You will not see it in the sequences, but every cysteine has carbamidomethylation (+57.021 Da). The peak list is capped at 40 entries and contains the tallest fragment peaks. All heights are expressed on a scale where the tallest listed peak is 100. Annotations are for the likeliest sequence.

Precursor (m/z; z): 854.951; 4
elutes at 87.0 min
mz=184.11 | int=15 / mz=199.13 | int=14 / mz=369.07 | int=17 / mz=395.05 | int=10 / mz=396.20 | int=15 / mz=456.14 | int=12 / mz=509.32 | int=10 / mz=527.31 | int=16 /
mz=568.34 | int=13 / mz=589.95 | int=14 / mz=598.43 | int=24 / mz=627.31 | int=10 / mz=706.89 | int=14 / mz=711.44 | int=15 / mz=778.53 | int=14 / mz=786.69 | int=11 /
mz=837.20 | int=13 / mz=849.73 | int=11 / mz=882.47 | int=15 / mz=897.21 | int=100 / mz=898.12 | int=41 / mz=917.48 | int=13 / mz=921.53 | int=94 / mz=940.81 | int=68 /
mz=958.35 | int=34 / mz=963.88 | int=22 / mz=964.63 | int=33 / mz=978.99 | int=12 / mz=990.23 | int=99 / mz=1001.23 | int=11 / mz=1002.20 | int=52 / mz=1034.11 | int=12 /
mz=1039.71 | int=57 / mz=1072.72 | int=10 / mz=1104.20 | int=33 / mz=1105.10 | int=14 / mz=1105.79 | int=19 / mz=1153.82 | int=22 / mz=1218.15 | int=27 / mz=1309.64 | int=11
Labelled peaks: 897.21 (y16^2) | 598.43 (y16^3) | 940.81 (y17^2) | 990.23 (y18^2) | 1039.71 (y19^2) | 1104.20 (y20^2) | 1153.82 (y21^2) | 921.53 (y25^3) | 964.63 (y26^3) | 1002.20 (y27^3) | 527.31 (b6) | 184.11 (b3-H2O) | 396.20 (b5-H2O) | 509.32 (b6-H2O) | 627.31 (y5-H2O or y17^3) | 917.48 (b18-NH3^2 or b18-H2O^2)
Assignment: GGSVLLEPVMKVEVVSPEEYTGSVIGDLNSRR (0.90)
Theoretical neutral mass: 3415.7657 Da
Backbone bonds with an ion: 9 of 31
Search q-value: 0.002
Organism: Methylorubrum extorquens

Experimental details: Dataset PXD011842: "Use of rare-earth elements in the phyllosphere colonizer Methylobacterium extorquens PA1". Taxonomy: Methylorubrum extorquens PA1. Sample conditions: strain: PA1; material: bacterial cells. Digestion protease: trypsin. Run on Orbitrap Fusion, fragmented with HCD. Low-resolution MS/MS; allow 0.5 m/z on fragment masses.